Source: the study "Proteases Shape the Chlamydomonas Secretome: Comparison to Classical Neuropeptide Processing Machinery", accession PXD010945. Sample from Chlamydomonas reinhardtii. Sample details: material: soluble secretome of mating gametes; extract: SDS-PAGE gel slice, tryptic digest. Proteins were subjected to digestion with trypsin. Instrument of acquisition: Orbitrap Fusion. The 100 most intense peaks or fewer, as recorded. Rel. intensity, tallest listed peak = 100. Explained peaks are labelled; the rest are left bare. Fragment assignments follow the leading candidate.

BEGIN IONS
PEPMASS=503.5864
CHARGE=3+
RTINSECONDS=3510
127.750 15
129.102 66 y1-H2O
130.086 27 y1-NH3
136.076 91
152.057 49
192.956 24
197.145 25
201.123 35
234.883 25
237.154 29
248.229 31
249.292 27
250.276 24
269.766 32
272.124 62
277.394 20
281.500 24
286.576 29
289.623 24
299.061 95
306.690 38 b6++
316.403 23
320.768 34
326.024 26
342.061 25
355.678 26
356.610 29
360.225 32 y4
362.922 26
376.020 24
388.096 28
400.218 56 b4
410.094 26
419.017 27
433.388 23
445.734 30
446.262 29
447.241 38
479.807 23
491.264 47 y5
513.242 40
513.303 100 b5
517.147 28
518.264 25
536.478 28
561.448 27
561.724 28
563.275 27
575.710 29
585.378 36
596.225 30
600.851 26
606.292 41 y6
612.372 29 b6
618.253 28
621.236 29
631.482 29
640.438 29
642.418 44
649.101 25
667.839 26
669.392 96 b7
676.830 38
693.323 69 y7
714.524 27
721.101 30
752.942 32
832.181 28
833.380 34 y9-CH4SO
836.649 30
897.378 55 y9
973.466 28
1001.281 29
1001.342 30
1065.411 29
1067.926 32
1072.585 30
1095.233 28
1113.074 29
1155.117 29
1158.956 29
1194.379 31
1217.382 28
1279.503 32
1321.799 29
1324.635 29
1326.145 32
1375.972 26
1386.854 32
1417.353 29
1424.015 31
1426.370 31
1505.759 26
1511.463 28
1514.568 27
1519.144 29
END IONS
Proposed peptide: KGVDIVGM(+15.99)SDMGGVK (0.99)
Calculated monoisotopic mass: 1507.7375 Da; Intensity explained: 21%; Protein match: Uncharacterized protein (CHLRE_05g233050v5, A8JG73); Residues whose order the peaks leave open: K1-D4, G12-K15